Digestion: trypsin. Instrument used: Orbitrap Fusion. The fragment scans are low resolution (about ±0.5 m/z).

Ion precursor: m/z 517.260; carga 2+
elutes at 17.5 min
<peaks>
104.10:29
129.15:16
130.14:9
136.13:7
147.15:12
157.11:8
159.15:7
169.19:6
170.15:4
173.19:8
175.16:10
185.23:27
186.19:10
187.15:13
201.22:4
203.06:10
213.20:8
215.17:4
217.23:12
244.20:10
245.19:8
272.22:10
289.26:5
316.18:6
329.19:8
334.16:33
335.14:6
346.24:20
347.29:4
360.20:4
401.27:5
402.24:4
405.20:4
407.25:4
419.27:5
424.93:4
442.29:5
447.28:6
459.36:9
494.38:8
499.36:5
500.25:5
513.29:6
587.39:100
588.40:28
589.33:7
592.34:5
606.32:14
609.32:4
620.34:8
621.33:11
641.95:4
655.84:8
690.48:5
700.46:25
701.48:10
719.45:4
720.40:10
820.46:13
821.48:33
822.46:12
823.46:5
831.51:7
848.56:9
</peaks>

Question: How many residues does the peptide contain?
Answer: 11 residues.

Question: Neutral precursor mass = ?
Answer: In daltons, 1032.505, from (m/z − 1.00728) × 2.

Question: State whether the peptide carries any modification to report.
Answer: No, nothing to report.

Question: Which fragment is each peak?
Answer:
104.10	M immonium
157.11	y1-H2O
175.16	y1 or a2
185.23	b2-H2O
203.06	b2
215.17	y2-NH3
272.22	y3-NH3
289.26	y3
316.18	b3-H2O
329.19	y4-NH3
334.16	b3
346.24	y4
419.27	a4
442.29	y5-NH3
447.28	b4
459.36	y5
499.36	y6-NH3
587.39	y7
588.40	y7 13C
700.46	y8
701.48	y8 13C
831.51	y9

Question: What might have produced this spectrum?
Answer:
  SDMIAGIGGGR (prob. 0.99)

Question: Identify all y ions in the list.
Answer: y3, y4, y5, y7, y8 and y9.

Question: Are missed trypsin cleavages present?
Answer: Missed sites: 0.

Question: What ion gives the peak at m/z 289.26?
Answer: m/z 289.26 is assigned as y3, that is, the last 3 residues (GGR), charge 1+.

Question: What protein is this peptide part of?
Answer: Glycerol-1-phosphate dehydrogenase [NAD(P)+] (egsA, A9A2U8), residues 94 to 104.